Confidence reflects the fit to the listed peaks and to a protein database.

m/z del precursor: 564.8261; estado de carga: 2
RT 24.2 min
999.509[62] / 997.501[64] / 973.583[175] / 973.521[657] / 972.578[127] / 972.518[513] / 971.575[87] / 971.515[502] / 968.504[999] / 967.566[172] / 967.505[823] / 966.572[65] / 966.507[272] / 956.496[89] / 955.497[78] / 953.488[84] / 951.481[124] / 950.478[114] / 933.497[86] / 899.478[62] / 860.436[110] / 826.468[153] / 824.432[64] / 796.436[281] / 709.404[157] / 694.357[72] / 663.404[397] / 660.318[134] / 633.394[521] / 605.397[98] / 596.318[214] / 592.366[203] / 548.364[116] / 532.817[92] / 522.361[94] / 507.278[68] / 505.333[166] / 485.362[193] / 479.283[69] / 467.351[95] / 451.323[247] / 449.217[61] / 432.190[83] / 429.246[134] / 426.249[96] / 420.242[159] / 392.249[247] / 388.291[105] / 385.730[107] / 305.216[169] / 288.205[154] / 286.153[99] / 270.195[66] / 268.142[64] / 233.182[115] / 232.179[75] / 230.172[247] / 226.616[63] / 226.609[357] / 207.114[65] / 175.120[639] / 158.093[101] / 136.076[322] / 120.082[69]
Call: [TMTpro]-SSLAYQR
Match probability: 99%
Molecular formula: C43[13C]7H82N12[15N]2O15
Error: +10.3 ppm
Matched intensity: 20%
Observed mass: 1127.638 Da
Residues whose order the peaks leave open: none
Fragment matches: 175.120 y1, 663.404 b4, 136.076 imm Y, 392.249 b1, 592.366 b3, 305.216 tag ion, 826.468 b5, 158.093 y1-17, 286.153 y2-17, 479.283 b2, 449.217 y3-17

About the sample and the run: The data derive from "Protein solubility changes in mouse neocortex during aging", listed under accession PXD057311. The sample was taken from Mus musculus. Sample conditions: run type: fraction series; material: neocortex; fraction: basic pH fraction 64. Proteins were proteolysed with trypsin. Note that the data were acquired on Orbitrap Exploris 480 with HCD fragmentation.